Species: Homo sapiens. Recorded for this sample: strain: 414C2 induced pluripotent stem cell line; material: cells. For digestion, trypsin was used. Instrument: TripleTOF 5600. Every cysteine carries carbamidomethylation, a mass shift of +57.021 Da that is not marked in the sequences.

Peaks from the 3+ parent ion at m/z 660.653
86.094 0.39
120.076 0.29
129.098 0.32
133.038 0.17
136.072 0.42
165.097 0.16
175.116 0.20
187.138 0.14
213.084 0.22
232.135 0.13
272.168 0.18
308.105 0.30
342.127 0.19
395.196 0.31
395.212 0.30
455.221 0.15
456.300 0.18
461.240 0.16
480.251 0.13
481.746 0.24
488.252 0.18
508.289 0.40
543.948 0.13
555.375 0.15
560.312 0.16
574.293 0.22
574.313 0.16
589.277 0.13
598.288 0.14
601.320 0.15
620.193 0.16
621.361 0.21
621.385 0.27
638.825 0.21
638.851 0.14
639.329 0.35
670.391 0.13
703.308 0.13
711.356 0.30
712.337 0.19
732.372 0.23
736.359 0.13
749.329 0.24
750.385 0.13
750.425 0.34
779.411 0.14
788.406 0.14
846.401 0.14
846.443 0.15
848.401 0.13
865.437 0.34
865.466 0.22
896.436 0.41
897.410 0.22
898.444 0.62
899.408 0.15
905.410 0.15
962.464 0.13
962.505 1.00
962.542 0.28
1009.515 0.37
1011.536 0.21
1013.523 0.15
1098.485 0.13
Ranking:
#1 SVVCQESDLPDELLYGR	99%
Modified residues: only the fixed ones
Monoisotopic mass: 1978.9306 Da
Matched intensity: 31%
Backbone bonds with an ion: 9 of 16
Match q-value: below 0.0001
Protein: LanC-like protein 2 (LANCL2, Q9NS86)
Location: 184-200
Order taken from the database: S1-V2, V3-E6, S7-L9, Y15-G16
Explained peaks:
86.094,L/I immonium
175.116,y1
342.127,int PDE
395.196,y3
481.746,y8++
508.289,y4
621.361,y5
639.329,y11++
703.308,b6
750.425,y6
848.401,y7-NH3
865.437,y7
897.410,y15++
962.505,y8
1098.485,b10-NH3